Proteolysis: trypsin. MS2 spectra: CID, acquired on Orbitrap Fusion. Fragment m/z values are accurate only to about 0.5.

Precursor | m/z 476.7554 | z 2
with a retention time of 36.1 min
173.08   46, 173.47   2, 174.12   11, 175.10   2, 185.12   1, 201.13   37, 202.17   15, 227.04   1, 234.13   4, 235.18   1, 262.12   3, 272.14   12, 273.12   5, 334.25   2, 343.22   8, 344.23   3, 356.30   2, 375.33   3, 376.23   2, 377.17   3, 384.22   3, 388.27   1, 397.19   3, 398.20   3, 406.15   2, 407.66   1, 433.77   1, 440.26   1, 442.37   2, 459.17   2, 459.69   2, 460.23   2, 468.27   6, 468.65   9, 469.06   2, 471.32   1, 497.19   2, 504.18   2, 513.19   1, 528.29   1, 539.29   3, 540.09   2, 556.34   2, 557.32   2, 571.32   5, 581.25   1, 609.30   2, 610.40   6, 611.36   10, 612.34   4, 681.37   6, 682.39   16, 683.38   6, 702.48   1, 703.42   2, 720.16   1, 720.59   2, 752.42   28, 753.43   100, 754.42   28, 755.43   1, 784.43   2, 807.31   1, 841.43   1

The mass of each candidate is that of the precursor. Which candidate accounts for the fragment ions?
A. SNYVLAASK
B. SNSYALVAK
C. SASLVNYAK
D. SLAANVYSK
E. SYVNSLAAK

Answer: D (SLAANVYSK). Matched ions (b and y): 3 for A, 2 for B, 1 for C, 10 for D and 1 for E.

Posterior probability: 0.99
Fragment assignments: 234.13 (y2 +SK), 397.19 (y3 +Y), 610.40 (y5 +NV), 681.37 (y6 +A), 752.42 (y7 +A), 201.13 (b2 +SL), 272.14 (b3 +A), 343.22 (b4 +A), 539.29 (b6-NH3), 173.08 (a2), 468.65 (precursor-NH3(2+))